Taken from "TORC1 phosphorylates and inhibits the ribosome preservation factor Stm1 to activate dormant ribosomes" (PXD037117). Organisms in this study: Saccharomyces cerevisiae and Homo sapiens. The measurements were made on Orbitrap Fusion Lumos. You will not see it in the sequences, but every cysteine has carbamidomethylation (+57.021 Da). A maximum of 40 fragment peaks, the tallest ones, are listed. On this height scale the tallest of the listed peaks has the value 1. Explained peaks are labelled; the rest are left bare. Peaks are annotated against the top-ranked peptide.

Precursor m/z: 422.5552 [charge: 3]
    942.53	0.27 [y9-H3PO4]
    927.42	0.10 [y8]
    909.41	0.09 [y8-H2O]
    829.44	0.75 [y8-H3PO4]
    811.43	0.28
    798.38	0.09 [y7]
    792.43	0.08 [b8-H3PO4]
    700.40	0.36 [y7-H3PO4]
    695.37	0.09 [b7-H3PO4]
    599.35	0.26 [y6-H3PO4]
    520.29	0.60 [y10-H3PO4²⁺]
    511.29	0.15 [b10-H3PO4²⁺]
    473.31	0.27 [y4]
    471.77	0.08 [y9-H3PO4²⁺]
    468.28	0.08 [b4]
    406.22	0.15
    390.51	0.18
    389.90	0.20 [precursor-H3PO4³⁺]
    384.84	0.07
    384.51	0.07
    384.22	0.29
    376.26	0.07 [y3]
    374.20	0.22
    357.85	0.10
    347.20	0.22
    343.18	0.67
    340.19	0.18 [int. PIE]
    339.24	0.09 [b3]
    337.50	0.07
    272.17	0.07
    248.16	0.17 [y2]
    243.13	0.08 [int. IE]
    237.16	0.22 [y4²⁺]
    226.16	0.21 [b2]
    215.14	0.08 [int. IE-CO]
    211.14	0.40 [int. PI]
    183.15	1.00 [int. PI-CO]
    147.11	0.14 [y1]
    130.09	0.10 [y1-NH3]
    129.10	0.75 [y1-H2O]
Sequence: KPIETGS[+79.9663]PKTK
Conf.: 98%
Also possible: none
PTMs: phosphorylation on S7; Intensity explained: 74%; Cleavages seen: 7 of 10; Precursor neutral mass: 1264.644 Da; Stretches of unproven order: K1-P2, T5-S7